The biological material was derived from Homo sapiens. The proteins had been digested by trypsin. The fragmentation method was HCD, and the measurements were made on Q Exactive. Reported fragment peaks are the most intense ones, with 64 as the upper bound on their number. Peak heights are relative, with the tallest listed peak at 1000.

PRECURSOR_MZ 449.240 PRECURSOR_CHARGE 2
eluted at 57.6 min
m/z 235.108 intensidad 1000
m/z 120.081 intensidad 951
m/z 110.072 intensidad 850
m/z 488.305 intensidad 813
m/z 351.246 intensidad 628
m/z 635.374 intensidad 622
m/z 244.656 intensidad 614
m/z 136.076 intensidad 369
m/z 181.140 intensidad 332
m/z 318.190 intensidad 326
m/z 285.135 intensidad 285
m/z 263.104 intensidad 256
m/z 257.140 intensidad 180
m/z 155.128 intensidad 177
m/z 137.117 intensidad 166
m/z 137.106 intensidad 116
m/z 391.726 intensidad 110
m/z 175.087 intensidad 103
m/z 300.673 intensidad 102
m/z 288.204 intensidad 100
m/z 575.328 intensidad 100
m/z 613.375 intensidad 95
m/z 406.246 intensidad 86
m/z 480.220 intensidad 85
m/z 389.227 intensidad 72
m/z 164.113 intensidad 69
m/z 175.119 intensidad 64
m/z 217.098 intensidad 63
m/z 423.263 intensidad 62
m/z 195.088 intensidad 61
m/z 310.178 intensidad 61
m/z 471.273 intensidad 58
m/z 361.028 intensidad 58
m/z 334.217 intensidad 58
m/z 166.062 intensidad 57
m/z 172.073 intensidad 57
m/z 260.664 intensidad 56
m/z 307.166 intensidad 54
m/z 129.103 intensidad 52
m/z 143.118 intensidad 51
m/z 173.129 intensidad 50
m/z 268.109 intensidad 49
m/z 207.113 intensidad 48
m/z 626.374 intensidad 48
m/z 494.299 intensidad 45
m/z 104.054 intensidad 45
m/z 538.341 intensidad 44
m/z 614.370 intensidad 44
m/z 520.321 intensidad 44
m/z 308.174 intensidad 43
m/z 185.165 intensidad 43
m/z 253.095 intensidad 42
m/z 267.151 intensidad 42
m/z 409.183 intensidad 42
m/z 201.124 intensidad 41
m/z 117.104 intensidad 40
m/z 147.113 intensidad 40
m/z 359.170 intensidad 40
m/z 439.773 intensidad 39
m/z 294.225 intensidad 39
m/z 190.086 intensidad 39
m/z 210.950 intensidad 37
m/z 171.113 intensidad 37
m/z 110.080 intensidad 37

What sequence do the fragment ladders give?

The neutral mass of the precursor (m/z 449.240, 2+) is 896.465 Da.

With water plus a proton (19.018) as the starting point, the y ladder from the C-terminus reads:
y1 181.140: +162.122 = R(+6.02)
y2 294.225: +113.085 = L/I
y3 351.246: +57.021 = G
y4 488.305: +137.059 = H
y5 635.374: +147.069 = F
Gap between the last y ion and the whole peptide (MH+): 262.10 = a gap (could be D + F, or M + M, in either order)

These singly charged ions give only part of the sequence: <gap 262.10>FHGLR[+6.0201]. Mass does not tell L from I, so L stands for either.

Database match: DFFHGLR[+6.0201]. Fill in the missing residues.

262.10 Da is DF, whose residues add up to 262.095.
Peptide mass: 896.460 Da (calculated).

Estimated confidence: 99%
Peak labels: 110.07 -> H immonium; 120.08 -> F immonium; 143.12 -> internal GL-CO; 164.11 -> y1-NH3; 171.11 -> internal GL; 181.14 -> y1; 195.09 -> internal HG; 235.11 -> a2; 244.66 -> y4²⁺; 257.14 -> internal FH-CO; 263.10 -> b2; 285.14 -> internal FH; 294.23 -> y2; 308.17 -> internal HGL; 318.19 -> y5²⁺; 334.22 -> y3-NH3; 351.25 -> y3; 359.17 -> b6²⁺; 391.73 -> y6²⁺; 471.27 -> y4-NH3; 488.31 -> y4; 635.37 -> y5